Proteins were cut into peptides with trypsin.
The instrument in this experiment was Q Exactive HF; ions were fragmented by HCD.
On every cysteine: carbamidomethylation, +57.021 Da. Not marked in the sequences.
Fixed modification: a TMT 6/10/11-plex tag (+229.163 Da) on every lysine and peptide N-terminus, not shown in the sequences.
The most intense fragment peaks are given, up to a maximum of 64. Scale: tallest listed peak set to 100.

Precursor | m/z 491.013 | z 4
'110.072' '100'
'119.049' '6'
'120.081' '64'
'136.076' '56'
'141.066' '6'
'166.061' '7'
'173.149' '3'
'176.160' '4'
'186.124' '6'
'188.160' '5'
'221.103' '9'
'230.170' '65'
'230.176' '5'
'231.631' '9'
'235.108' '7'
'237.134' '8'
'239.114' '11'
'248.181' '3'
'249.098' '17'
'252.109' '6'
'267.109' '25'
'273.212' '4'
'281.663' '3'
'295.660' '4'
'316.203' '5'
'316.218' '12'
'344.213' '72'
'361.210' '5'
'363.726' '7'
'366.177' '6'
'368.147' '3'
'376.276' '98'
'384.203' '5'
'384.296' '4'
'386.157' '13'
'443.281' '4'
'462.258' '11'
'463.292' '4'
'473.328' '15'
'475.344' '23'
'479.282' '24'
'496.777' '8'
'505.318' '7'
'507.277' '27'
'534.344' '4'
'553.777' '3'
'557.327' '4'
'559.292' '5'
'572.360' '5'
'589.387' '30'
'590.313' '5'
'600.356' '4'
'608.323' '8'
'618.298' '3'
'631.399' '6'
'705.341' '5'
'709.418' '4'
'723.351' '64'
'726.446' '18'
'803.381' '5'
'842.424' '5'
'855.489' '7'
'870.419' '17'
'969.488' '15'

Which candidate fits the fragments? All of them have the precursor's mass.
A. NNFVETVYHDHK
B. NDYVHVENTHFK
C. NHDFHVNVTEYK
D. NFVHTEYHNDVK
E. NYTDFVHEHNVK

E, NYTDFVHEHNVK.

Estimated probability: 99%
Annotated peaks:
immonium H	110.072
y1	376.276
b1	344.213
tag ion	230.170
immonium F	120.081
b4	723.351
immonium Y	136.076
y3	589.387
b2	507.277
internal HE	267.109
a2	479.282
y2	475.344
y4	726.446
b5	870.419
internal HE-H2O	249.098
b6	969.488
a1	316.218
internal HE-CO	239.114
b3	608.323
internal VH	237.134
y6^2	496.777
y5	855.489
y4^2	363.726
internal HN	252.109
internal VHE	366.177
a5	842.424
b4-H2O	705.341
y3-NH3	572.360
b3-H2O	590.313
internal FVH	384.203
y4-NH3	709.418
b8^2	618.298
b7^2	553.777